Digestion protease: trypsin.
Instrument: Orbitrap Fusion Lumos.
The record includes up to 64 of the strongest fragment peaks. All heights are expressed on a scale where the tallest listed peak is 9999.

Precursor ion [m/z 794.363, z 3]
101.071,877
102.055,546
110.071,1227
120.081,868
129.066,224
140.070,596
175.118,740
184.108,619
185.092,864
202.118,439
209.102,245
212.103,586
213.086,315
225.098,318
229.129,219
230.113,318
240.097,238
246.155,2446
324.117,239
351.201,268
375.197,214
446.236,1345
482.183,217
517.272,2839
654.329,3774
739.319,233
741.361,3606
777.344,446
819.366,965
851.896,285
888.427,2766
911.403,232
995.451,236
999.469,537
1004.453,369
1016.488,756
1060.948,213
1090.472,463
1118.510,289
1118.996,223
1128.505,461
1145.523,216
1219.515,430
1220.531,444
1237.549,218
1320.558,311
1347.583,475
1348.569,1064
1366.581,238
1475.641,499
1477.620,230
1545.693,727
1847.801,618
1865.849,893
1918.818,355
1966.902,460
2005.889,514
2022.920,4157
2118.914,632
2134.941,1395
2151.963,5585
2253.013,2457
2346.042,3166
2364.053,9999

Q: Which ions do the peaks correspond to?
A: 175.118 = y1 +R, 246.155 = y2 +A, 375.197 = y3 +E, 446.236 = y4 +A, 517.272 = y5 +A, 654.329 = y6 +H, 741.361 = y7 +S, 888.427 = y8 +F, 1016.488 = y9 +Q, 1145.523 = y10 +E, 1545.693 = y14, 2022.920 = y18, 2151.963 = y19 +E, 2253.013 = y20 +T, 230.113 = b2 +QT, 229.129 = y2-17, 999.469 = y9-17, 1128.505 = y10-17, 2005.889 = y18-17, 2134.941 = y19-17, 212.103 = b2-18, 213.086 = b2-17, 819.366 = b7-17, 1090.472 = b10-17, 1219.515 = b11-17, 1347.583 = b12-18, 1348.569 = b12-17, 1475.641 = b13-18, 1918.818 = b17-17, 101.071 = a1, 202.118 = a2, 185.092 = PS internal, 209.102 = HA internal, 225.098 = SH internal, 102.055 = E immonium, 110.071 = H immonium, 120.081 = F immonium

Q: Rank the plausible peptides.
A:
1) QTEGTYRPSSEEQFSHAAEAR	near certain

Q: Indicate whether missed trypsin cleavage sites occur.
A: Missed sites: 0.

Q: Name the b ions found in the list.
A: b2.

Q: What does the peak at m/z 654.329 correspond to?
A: m/z 654.329 is assigned as y6, that is, the last 6 residues (HAAEAR), charge 1+.